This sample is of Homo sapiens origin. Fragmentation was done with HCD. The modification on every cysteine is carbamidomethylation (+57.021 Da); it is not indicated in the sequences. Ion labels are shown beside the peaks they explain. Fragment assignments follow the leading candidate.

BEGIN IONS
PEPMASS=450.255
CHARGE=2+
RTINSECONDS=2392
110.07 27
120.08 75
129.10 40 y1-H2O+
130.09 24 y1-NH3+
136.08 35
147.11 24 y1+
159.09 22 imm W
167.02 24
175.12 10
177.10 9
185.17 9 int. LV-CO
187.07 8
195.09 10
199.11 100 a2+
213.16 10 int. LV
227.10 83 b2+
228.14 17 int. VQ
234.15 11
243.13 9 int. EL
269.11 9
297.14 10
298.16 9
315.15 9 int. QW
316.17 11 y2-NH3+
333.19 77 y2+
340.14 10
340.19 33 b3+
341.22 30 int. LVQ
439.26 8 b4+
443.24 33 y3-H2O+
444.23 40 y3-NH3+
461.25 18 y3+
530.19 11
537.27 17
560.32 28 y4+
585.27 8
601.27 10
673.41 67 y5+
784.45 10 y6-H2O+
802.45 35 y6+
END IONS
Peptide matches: {"PELVQWK": 0.99}
Modified residues: none
Molecular formula: C43H66N10O11
Calculated monoisotopic mass: 898.4913 Da
Order taken from the database: none